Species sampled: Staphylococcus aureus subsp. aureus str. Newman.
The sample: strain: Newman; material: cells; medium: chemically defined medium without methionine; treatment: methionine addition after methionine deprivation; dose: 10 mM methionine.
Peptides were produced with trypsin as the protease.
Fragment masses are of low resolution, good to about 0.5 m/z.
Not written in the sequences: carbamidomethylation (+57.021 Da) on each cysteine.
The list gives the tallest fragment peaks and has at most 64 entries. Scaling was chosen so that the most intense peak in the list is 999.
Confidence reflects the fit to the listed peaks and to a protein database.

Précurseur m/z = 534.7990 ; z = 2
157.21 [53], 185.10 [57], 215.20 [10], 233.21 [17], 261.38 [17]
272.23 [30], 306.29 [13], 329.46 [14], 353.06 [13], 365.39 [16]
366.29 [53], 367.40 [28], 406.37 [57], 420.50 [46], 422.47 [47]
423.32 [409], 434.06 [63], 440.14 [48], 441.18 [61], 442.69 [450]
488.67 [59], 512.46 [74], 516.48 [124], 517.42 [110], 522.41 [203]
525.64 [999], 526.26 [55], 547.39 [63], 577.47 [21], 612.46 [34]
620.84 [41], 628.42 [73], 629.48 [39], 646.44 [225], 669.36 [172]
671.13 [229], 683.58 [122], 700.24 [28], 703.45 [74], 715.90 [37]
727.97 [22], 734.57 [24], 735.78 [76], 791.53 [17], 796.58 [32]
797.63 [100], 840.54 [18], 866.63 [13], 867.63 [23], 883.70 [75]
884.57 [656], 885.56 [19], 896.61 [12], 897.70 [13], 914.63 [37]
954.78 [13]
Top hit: AISQFVGPNK(+8.01)
Reliability: very strong, 99%
Modifications: a heavy SILAC label on K10 | Error: -1.9 ppm | Intensity explained: 69% | Species: Staphylococcus aureus | Order taken from the database: A1-I2, P8-N9
Marked peaks:
366.29: y3
423.32: y4
522.41: y5
669.36: y6
797.63: y7
884.57: y8
442.69: y8^2
185.10: b2
272.23: b3
547.39: b5
646.44: b6
703.45: b7
914.63: b9
406.37: y4-NH3
628.42: b6-H2O
157.21: a2
525.64: precursor-H2O^2
885.56: y8+i